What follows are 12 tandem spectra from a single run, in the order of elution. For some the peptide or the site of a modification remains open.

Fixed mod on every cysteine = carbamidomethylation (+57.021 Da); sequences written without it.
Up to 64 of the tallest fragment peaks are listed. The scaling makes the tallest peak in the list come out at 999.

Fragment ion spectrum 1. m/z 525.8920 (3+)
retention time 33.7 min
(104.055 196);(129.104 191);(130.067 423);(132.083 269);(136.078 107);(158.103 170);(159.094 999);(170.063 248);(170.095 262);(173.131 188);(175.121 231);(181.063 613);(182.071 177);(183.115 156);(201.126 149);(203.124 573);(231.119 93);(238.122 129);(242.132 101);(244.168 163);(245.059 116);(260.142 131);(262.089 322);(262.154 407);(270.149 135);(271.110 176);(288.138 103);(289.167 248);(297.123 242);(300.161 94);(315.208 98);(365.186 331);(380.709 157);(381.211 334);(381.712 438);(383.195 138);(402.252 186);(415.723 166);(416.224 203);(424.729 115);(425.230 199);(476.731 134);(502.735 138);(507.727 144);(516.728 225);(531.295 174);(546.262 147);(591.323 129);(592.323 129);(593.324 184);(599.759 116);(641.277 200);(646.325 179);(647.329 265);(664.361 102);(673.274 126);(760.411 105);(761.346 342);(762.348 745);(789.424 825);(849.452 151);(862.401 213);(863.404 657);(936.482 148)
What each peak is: y1 175.12; y9²⁺ 599.76; y10²⁺ 673.27; b2 231.12; a2 203.12; immonium M 104.06; immonium Y 136.08
Best candidate: MVM[+15.9949]GDYQFHEM[+15.9949]R
Assignment confidence: fairly high
Competing matches: none close
Protein match: Histidine--tRNA ligase (hisS, A0AAW9JWI3) | Observed mass: 1574.654 Da | Residues the ladder does not order: M1-V2, G4-M11

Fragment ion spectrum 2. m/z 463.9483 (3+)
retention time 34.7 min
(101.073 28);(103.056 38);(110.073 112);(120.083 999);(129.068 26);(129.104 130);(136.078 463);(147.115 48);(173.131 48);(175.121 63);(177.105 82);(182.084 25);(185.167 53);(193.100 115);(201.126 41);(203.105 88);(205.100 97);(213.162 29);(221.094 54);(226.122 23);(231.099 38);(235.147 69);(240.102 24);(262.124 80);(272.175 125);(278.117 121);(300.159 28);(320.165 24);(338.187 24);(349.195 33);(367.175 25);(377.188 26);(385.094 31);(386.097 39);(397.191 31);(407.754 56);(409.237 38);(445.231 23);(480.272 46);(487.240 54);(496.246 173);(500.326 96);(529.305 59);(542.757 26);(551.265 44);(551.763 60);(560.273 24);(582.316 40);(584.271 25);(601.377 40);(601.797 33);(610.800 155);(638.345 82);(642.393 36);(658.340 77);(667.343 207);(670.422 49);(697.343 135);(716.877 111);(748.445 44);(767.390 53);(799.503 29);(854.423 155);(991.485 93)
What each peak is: y1 147.12; y4 500.33; y5 601.38; y6 748.45; b5 529.31; b6 642.39; y1-H2O 129.10; int DAL 300.16; immonium Q 101.07; immonium F 120.08
Best candidate: TKDALIFTPQKK
Assignment confidence: fairly high
Competing matches: none close
Protein match: Alpha/beta hydrolase (RAK27_16940, A0AAW9JUW5) | Observed mass: 1388.823 Da | Residues the ladder does not order: T1-L5, P9-K11

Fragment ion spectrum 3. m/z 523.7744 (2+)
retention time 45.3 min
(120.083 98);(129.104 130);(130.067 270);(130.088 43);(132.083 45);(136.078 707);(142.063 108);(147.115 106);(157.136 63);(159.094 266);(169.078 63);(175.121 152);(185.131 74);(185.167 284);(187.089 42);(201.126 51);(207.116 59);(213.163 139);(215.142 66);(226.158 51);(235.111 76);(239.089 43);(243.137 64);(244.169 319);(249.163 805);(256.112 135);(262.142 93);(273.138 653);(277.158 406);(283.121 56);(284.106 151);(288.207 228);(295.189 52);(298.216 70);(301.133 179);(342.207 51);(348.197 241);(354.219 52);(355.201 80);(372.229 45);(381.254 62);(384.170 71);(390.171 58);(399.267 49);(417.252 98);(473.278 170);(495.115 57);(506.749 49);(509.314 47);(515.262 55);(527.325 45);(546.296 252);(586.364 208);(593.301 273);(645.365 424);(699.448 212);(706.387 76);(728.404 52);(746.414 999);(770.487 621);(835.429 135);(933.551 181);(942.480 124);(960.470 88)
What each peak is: y1 175.12; y2 288.21; y3 417.25; y4 546.30; y5 645.37; y6 746.41; b2 301.13; y6-H2O 728.40; b2-H2O 283.12; b2-NH3 284.11; b3-H2O 384.17; a2 273.14; precursor-NH3²⁺ 515.26; immonium W 159.09
Best candidate: NWTVEELR
Assignment confidence: high
Competing matches: none close
Protein match: Ethanolamine ammonia-lyase large subunit (eutB, A0AAW9JR96) | Observed mass: 1045.534 Da | Residues the ladder does not order: N1-W2
Probably mixed in: IYALLTQPK [z=2] - y1 147.12; y2 244.17; b2 277.16; b3 348.20; y3 372.23; y4 473.28; y5 586.36; y6 699.45; y7 770.49; y8 933.55

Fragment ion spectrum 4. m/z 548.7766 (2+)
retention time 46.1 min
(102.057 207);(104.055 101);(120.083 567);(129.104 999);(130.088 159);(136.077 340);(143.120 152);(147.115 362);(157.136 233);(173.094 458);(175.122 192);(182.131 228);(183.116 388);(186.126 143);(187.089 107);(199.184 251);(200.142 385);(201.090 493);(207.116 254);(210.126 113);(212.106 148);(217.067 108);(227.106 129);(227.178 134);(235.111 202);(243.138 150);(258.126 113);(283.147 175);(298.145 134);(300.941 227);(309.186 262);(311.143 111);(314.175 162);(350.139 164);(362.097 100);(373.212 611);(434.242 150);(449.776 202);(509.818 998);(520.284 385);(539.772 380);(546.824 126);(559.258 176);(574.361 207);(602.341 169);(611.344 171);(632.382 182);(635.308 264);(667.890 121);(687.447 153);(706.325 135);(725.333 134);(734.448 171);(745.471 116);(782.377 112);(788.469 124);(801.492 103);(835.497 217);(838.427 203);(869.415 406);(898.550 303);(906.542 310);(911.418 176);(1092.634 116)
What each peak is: y1 147.12; y3 373.21; y4 520.28; y5 635.31; y6 782.38; y7 869.42; y1-H2O 129.10; y1-NH3 130.09; b2-H2O 210.13; b3-NH3 298.15; b5-H2O 559.26; b6-H2O 706.33; a2 200.14; precursor-H2O²⁺ 539.77; int SFD 350.14; immonium E 102.06; immonium F 120.08
Best candidate: QVSFDFPEK
Assignment confidence: high
Competing matches: none close
Protein match: HD domain-containing protein (RAK27_09530, A0AAW9K3Y3) | Observed mass: 1095.539 Da | Residues the ladder does not order: Q1-V2, P7-E8

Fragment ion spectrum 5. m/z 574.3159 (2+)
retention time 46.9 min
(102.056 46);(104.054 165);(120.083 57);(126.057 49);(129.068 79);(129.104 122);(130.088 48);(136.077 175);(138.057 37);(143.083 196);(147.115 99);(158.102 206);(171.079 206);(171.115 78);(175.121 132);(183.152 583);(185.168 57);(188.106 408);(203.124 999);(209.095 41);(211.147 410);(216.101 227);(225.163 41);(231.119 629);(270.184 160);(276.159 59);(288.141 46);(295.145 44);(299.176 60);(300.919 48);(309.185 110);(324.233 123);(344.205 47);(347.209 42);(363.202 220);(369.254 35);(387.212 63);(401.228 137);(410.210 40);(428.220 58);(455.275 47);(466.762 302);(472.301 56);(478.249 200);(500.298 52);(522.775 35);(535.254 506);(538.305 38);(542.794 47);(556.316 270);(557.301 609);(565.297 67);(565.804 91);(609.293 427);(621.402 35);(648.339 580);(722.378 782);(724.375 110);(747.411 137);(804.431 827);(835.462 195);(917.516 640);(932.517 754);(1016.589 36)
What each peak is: y1 175.12; y3 363.20; y5 535.25; y6 648.34; y7 747.41; y8 804.43; y9 917.52; y10 1016.59; b2 231.12; b3 344.21; b4 401.23; b5 500.30; a2 203.12; a5 472.30; precursor-NH3²⁺ 565.80; int VIG 270.18; int VIGV 369.25; immonium M 104.05
Best candidate: MVIGVIGDTSR
Assignment confidence: fairly high
Competing matches: none close
Protein match: 3-deoxy-7-phosphoheptulonate synthase (aroF, A0AAW9JVY2) | Observed mass: 1146.617 Da | Residues the ladder does not order: G7-D8, T9-S10

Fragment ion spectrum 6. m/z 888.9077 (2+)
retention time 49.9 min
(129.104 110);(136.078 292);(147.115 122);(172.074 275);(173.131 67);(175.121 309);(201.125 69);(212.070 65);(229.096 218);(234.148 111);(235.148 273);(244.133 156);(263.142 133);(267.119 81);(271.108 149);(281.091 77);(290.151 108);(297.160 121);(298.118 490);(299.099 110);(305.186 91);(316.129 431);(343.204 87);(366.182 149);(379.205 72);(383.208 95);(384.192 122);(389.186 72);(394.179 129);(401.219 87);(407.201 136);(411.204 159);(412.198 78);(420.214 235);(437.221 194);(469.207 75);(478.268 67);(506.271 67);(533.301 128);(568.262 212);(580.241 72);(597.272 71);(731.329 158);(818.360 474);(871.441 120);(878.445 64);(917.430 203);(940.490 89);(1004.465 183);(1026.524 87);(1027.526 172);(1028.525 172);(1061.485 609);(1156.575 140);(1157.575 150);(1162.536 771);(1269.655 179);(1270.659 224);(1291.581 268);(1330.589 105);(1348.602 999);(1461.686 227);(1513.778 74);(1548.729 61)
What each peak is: y1 175.12; y2 290.15; y3 437.22; y4 568.26; y5 731.33; y6 818.36; y7 917.43; y8 1004.47; y9 1061.49; y10 1162.54; y11 1291.58; y12 1348.60; y13 1461.69; y14 1548.73; b2 172.07; b3 229.10; b4 316.13; y12-H2O 1330.59; b3-NH3 212.07; b4-H2O 298.12; b4-NH3 299.10; b5-H2O 411.20; b6-NH3 469.21; b7-H2O 597.27; int SL-CO 173.13; int SL 201.13; int GSV 244.13; immonium Y 136.08
Best candidate: NGGSLGETGSVSYMFDR
Assignment confidence: high
Competing matches: none close
Protein match: Probable transcriptional regulatory protein RAK27_06730 (RAK27_06730, A0AAW9K1Z0) | Observed mass: 1775.801 Da | Residues the ladder does not order: N1-G2

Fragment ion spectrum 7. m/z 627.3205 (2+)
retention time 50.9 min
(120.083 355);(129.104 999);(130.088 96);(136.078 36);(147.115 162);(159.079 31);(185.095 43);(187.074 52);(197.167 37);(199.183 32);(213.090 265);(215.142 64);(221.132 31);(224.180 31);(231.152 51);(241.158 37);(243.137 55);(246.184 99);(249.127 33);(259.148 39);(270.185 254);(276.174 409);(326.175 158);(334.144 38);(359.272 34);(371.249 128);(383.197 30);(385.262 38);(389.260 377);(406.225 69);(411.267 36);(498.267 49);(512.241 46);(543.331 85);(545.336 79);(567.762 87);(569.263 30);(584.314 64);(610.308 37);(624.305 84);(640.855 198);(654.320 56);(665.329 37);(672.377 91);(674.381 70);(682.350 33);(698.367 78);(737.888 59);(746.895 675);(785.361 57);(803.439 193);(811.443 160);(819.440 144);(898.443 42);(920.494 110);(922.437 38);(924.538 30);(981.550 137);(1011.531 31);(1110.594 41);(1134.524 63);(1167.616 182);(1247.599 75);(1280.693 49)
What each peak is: y3 385.26; y5 543.33; y6 672.38; y7 819.44; y8 920.49; b2 187.07; b3 334.14; a2 159.08; immonium F 120.08
Best candidate: DAFTFEGTPIR
Assignment confidence: fairly high
Competing matches: none close
Observed mass: 1252.626 Da | Residues the ladder does not order: D1-A2, G7-T8, P9-R11
Probably mixed in: FKLPDIGEGIHEGEIVK [z=3] - y1 147.12; y2 246.18; b2 276.17; y3 359.27; b3 389.26; y5 545.34; y6 674.38; y7 811.44; y9 981.55; y10 1110.59; y11 1167.62

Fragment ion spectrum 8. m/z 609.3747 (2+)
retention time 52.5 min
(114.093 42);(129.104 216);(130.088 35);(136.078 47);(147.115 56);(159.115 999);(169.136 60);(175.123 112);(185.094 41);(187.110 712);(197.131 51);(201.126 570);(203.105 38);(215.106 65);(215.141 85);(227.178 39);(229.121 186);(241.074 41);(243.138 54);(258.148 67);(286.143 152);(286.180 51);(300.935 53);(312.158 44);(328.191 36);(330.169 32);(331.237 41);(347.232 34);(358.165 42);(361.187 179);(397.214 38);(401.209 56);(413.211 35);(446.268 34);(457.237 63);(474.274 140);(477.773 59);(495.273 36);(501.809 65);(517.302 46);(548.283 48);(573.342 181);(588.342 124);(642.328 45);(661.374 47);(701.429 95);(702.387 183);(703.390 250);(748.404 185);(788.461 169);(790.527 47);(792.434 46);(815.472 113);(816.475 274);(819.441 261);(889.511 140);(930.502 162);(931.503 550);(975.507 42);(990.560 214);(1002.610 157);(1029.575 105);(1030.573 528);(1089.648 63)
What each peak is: y6 790.53; y8 1002.61; y8²⁺ 501.81; y9 1089.65; immonium Y 136.08
Best candidate: KSPDLLIYLR
Assignment confidence: fairly high
Competing matches: none close
Protein match: Deoxynucleoside kinase (RAK27_08135, A0AAW9JTM2) | Observed mass: 1216.735 Da | Residues the ladder does not order: P3-D4, L5-R10

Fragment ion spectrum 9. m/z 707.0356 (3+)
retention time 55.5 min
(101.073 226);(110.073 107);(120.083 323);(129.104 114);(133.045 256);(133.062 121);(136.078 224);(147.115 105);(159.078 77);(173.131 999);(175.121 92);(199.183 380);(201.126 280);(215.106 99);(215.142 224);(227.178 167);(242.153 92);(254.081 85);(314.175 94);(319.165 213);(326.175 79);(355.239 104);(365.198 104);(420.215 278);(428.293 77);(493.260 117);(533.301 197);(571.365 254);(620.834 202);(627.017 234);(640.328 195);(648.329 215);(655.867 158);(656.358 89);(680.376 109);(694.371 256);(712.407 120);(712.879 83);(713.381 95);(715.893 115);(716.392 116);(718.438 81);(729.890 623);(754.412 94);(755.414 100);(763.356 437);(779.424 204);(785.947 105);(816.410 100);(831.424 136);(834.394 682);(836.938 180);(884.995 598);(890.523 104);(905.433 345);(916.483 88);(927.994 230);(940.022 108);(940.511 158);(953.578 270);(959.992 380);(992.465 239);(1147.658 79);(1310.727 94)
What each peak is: y1 175.12; y5 571.37; y6 718.44; y8 890.52; y15²⁺ 831.42; y17²⁺ 916.48; y18²⁺ 959.99; b2 201.13; y18-CH4SO²⁺ 927.99; a2 173.13; immonium H 110.07; immonium F 120.08
Best candidate: SISGIM[+15.9949]MGEHGLTAFPVLSR
Assignment confidence: low
Competing matches: SISGIMM[+15.9949]GEHGLTAFPVLSR (low)
The fragments leave the site open.
Protein match: L-lactate dehydrogenase (RAK27_01340, A0AAW9JLM7) | Observed mass: 2118.085 Da
Probably mixed in: GAVHQFKPDLFFAVDCSAADDLTGDK [z=4] - y1 147.12; y3 319.17; b4 365.20; y4 420.22; b5 493.26; y5 533.30; b6 640.33; y6 648.33; y7 763.36; y8 834.39; y9 905.43; y10 992.47

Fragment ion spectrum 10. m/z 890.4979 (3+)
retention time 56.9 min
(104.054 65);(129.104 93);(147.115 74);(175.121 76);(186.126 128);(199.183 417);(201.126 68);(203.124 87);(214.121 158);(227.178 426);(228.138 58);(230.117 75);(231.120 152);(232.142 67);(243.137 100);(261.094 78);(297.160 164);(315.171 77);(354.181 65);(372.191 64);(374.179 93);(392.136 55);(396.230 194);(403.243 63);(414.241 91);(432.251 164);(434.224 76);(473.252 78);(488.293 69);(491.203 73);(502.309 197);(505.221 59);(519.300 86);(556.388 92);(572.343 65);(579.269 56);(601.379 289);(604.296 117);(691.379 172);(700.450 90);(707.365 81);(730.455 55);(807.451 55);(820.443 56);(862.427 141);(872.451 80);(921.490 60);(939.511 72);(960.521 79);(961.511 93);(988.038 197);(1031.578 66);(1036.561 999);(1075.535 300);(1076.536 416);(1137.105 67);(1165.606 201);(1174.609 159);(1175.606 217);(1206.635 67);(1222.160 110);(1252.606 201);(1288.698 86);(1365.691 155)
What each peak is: y1 147.12; y4 432.25; y7 730.46; y10 1031.58; y18²⁺ 939.51; y19²⁺ 988.04; y20²⁺ 1036.56; y23²⁺ 1137.11; y24²⁺ 1165.61; y25²⁺ 1222.16; b2 227.18; y1-H2O 129.10; y4-H2O 414.24; b13-H2O 1174.61; a2 199.18; int LGG 228.14; b13-H2O 13C 1175.61
Best candidate: IILGGGSPPPSSEIVAYATEGLKPTSK
Assignment confidence: fairly high
Competing matches: none close
Protein match: Type 1 glutamine amidotransferase-like domain-containing protein (RAK27_09920, A0AAW9K6H9) | Observed mass: 2668.472 Da | Residues the ladder does not order: G5-S7, P10-Y17, A18-E20, G21-K23, P24-S26

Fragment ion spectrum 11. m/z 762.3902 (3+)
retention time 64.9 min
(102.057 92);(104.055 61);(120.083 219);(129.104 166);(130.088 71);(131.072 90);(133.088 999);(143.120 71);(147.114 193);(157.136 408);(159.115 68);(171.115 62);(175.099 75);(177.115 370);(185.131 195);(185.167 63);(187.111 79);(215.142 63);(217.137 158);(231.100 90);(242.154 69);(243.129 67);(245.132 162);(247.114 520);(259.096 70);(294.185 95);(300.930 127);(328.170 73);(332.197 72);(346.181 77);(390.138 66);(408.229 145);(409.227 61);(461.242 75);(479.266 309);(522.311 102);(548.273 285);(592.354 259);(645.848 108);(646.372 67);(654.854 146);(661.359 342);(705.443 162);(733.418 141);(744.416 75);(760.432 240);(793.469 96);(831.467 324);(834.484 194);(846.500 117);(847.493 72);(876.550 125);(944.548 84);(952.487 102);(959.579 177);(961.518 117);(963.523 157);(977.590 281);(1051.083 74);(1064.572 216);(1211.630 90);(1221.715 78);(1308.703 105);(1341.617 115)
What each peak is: y1 147.11; y3 332.20; y4 461.24; y5 548.27; y6 661.36; y7 760.43; y8 831.47; y9 944.55; b8 952.49; b11 1341.62; y1-H2O 129.10; y1-NH3 130.09; int MEE 390.14; immonium E 102.06; immonium M 104.06; immonium F 120.08
Best candidate: AKEFSFEIMEEIAVLSENAK
Assignment confidence: fairly high
Competing matches: none close
Protein match: PC4/YdbC family ssDNA-binding protein (RAK27_17125, A0AAW9K856) | Observed mass: 2284.149 Da | Residues the ladder does not order: A1-I8, M9-E11, N18-A19
Probably mixed in: AIGITHIGLTPFTEELIANFK [z=3] - b2 185.13; b3 242.15; y2 294.19; y3 408.23; y4 479.27; y5 592.35; y7 834.48; y8 963.52; b10 977.59; y9 1064.57; b12 1221.72; y11 1308.70

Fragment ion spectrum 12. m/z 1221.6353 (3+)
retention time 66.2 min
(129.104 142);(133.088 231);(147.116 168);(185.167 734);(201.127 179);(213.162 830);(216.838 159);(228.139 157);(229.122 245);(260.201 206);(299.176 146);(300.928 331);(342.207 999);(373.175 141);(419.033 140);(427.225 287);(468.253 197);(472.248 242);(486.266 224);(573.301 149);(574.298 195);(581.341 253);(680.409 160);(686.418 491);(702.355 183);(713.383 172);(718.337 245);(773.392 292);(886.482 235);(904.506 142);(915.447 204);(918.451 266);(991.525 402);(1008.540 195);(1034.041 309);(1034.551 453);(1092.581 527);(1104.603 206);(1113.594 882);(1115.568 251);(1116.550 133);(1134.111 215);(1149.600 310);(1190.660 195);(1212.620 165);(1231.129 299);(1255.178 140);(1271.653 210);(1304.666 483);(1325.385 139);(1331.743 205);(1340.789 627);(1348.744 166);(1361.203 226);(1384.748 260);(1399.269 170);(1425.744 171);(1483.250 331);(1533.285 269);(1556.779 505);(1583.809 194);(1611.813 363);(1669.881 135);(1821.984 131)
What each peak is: y1 147.12; y2 260.20; y6 686.42; y9 991.53; y10 1104.60; y16 1821.98; y19²⁺ 1092.58; y20²⁺ 1149.60; y21²⁺ 1231.13; y22²⁺ 1304.67; y23²⁺ 1361.20; y24²⁺ 1425.74; y25²⁺ 1483.25; y28²⁺ 1611.81; b2 213.16; b3 342.21; y1-H2O 129.10; y8-H2O 886.48; b6-H2O 581.34; b7-H2O 680.41; a2 185.17; int TV 201.13; int VE 229.12; int GTVD 373.18
Best candidate: IVEVGTVDEIFYNPQHPYTWGLISSMPTLDIK
Assignment confidence: fairly high
Competing matches: none close
Protein match: ABC transporter ATP-binding protein (RAK27_07305, A0AAW9JT72) | Observed mass: 3661.884 Da | Residues the ladder does not order: I1-V2, G5-V7, P14-H16, P17-L22, S24-M26, P27-D30
Probably mixed in: TDPLFQAIGDLGVTVSDLNHSSR [z=2] - b4 427.23; b5 574.30; b6 702.36; y6 713.38; b7 773.39; y12 1271.65; y15 1556.78; y16 1669.88

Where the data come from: The sample: material: bacterial cells; medium: meat simulation medium; time: exponential growth phase. Proteins were cut into peptides with trypsin. The measurements used Q Exactive HF-X as the mass spectrometer and HCD for fragmentation.